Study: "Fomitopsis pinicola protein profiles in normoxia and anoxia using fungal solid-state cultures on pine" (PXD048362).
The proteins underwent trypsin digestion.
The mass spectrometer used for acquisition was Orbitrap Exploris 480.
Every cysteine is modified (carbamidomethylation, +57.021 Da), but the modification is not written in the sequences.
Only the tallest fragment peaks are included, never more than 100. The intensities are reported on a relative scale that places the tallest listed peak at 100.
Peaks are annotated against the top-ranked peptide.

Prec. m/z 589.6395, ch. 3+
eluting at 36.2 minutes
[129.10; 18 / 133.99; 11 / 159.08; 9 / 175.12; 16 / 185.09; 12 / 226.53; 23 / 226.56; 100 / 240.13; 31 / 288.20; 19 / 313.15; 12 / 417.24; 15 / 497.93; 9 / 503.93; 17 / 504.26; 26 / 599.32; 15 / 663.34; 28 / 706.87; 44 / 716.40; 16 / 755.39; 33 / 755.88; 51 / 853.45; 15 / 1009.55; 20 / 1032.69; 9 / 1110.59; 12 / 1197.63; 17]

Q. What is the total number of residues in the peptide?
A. 18 residues.

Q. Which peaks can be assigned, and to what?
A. 175.12 (y1 +R), 288.20 (y2 +L), 417.24 (y3 +E), 716.40 (y6 +EAV), 853.45 (y7 +H), 1009.55 (y9 +GV), 1110.59 (y10 +T), 1197.63 (y11 +S), 599.32 (y11(2+)), 663.34 (y13(2+) +GA), 706.87 (y14(2+) +S), 755.39 (y15(2+) +P), 503.93 (y15(3+)), 159.08 (b2 +AS), 240.13 (b3-H2O), 185.09 (PS internal), 313.15 (PSGA internal), 504.26 (y15(3+) M+1)

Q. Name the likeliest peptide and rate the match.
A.
- ASVPSGASTGVHEAVELR (99%)